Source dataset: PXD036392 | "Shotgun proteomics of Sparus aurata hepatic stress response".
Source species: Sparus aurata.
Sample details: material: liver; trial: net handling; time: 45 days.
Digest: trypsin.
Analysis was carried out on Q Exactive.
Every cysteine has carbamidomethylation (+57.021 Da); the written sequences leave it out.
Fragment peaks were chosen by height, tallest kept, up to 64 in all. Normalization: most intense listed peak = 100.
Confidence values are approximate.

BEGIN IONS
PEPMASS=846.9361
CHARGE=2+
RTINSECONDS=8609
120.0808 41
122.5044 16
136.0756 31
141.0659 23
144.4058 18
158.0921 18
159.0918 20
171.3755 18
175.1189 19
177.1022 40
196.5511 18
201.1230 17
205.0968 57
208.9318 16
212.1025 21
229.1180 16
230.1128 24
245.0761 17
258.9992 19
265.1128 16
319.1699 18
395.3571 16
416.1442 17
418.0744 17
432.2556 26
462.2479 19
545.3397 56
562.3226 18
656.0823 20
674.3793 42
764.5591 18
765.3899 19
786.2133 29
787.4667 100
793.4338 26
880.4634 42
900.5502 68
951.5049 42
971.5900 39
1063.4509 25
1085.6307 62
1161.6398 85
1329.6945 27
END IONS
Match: QTSTNPIASIFAWTR
Assignment confidence: fairly confident
Competing matches: none
Monoisotopic mass: 1691.8631 Da; Mass error: -3.2 ppm; Cleavages seen: 7 of 14; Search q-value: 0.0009; Species: Sparus aurata; Stretches of unproven order: Q1-T2, S3-N5, P6-I7, I10-A12, W13-T14
Peaks accounted for:
- 120.0808: immonium F
- 158.0921: y1-NH3
- 159.0918: immonium W
- 175.1189: y1
- 212.1025: b2-H2O
- 230.1128: b2
- 462.2479: y3
- 793.4338: y6
- 880.4634: y7
- 951.5049: y8
- 1161.6398: y10
Probably co-isolated: GFGTDENAIIELLGSR/2 at m/z 846.43, with b2 205.0968, y3 319.1699, y4 432.2556, y5 545.3397, y6 674.3793, y7 787.4667, y8 900.5502, y9 971.5900, y10 1085.6307, y12 1329.6945